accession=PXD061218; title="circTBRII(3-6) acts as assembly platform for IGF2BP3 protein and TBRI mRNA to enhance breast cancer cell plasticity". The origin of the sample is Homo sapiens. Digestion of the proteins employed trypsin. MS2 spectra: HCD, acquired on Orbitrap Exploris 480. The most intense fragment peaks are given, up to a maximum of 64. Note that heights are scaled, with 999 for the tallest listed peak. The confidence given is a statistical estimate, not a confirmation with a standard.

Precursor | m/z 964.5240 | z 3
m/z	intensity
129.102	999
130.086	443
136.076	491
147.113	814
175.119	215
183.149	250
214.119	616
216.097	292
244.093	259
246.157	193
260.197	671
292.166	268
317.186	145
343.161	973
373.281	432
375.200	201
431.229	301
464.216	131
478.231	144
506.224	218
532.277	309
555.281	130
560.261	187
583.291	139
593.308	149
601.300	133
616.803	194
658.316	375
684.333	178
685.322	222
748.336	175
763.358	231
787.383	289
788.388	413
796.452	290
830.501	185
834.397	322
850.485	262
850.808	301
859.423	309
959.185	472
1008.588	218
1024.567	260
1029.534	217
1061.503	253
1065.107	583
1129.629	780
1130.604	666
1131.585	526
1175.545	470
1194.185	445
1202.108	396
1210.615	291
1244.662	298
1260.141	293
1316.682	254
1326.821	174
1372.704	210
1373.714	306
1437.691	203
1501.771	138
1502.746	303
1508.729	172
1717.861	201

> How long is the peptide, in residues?
25 amino acid residues.

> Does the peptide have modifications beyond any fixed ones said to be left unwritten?
None to report.

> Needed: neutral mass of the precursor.
2890.550 Da [(m/z − 1.00728) × 3].

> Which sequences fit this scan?
* VNEYKENQNIAYVSLRPAQTTVLIK, very high

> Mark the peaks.
147.113	y1
260.197	y2
373.281	y3
1326.821	y12
830.501	y15(2+)
1065.107	y19(2+)
1129.629	y20(2+)
214.119	b2
343.161	b3
506.224	b4
763.358	b6
560.261	b9(2+)
616.803	b10(2+)
1210.615	b21(2+)
1260.141	b22(2+)
1316.682	b23(2+)
129.102	y1-H2O
130.086	y1-NH3
1202.108	b21-NH3(2+)
478.231	a4
136.076	Y immonium

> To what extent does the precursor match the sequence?
Computed m/z 964.5257, giving -1.8 ppm error.